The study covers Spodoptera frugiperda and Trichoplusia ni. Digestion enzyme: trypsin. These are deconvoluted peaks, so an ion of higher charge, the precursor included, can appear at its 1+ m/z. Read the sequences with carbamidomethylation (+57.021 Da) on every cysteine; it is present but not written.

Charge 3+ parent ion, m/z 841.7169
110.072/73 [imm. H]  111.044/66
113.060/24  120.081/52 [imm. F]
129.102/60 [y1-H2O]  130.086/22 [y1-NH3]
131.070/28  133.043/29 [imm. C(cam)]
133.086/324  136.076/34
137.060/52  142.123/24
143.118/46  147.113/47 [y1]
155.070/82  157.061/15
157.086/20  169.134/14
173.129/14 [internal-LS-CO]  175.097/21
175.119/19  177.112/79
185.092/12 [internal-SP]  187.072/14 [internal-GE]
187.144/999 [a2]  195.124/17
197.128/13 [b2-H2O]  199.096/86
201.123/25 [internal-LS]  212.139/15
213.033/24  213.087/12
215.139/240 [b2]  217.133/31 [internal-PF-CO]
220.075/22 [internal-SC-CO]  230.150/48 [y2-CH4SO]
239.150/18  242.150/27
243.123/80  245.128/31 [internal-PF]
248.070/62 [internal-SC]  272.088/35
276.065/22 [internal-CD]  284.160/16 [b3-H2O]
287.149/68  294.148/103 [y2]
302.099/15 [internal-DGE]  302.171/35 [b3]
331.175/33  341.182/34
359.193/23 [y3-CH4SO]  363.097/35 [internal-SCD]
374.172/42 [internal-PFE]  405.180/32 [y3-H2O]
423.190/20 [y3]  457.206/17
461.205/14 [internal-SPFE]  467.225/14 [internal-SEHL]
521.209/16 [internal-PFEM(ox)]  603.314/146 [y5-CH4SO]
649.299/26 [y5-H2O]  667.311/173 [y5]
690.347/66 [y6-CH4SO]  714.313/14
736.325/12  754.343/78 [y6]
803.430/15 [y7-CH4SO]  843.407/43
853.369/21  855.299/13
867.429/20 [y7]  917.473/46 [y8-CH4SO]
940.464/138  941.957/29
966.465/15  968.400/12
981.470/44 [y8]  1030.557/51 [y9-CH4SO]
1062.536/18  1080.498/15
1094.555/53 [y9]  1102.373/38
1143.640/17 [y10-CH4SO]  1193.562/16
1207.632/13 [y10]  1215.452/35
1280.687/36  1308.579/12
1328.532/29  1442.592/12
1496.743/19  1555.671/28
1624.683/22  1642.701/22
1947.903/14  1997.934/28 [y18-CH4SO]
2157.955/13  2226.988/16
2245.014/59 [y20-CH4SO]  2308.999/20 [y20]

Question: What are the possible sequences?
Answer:
#1 TLSCDGEEASEHLLNLSPFEM(ox)K [0.99]

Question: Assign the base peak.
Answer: The peak at m/z 187.144 belongs to a2, i.e. the first 2 residues (TL), charge 1+, minus CO.

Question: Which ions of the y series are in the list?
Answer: y1, y2, y3, y5, y6, y7, y8, y9, y10 and y20.